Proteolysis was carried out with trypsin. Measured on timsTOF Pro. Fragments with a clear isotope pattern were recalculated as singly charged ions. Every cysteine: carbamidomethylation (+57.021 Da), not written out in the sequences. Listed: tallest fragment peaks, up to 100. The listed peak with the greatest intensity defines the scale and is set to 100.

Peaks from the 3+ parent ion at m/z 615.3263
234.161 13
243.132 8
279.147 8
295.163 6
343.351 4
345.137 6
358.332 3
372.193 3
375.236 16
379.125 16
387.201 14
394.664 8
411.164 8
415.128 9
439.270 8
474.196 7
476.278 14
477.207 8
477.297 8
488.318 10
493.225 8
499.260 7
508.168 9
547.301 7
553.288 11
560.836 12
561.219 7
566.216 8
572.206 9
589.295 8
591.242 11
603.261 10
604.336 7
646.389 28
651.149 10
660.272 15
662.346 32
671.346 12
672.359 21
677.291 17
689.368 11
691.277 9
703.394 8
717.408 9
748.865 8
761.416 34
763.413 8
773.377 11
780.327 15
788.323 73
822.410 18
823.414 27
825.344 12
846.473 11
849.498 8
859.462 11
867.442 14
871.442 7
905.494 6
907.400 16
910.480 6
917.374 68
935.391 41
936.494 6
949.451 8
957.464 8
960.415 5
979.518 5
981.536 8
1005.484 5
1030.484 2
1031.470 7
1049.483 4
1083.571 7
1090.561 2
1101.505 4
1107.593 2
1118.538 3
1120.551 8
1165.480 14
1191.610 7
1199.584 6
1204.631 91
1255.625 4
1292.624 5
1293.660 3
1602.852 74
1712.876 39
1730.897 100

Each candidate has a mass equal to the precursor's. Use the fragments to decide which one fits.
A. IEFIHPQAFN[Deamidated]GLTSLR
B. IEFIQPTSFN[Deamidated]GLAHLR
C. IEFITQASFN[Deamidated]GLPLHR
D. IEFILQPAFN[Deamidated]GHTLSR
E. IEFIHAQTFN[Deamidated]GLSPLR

A

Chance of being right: 99%
Peak identities:
375.236  y3
476.278  y4
646.389  y6
761.416  y7
979.518  y9
1107.593  y10
1204.631  y11
671.346  y12++
1730.897  y15
243.132  b2
936.494  b8
1083.571  b9
1255.625  b11
1090.561  y10-NH3
662.346  y12-H2O++
1712.876  y15-H2O
372.193  b3-H2O